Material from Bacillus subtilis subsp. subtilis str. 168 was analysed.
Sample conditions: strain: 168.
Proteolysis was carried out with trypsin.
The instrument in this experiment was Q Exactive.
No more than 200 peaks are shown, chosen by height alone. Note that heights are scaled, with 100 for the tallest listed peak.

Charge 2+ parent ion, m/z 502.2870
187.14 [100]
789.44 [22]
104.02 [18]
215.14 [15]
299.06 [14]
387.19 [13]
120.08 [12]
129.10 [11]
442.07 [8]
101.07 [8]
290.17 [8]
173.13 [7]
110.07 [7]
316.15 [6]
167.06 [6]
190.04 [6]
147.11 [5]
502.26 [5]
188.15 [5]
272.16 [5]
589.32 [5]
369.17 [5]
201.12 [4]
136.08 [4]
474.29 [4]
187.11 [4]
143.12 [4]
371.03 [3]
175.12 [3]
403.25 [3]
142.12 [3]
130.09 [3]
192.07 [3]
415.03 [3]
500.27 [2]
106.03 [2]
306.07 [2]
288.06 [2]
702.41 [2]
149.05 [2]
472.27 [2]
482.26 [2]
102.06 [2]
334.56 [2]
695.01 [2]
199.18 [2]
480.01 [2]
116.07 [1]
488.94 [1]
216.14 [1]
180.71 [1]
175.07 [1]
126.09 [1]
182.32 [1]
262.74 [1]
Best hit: TLSIDAIE[Methyl]K (prob. 0.90)
Modified residues: methylation on E8 | Formula: C44H78N10O16 | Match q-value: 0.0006 | Residues whose order the peaks leave open: T1-L2
Peak assignments: y1 at 147.11, y2 at 290.17, y3 at 403.25, y4 at 474.29, y5 at 589.32, y6 at 702.41, y7 at 789.44, b2 at 215.14, y1-H2O at 129.10, y1-NH3 at 130.09, y2-H2O at 272.16, a2 at 187.14, int LS-CO at 173.13, int LS at 201.12, int SID at 316.15, int SIDA at 387.19, a2 isotope at 188.15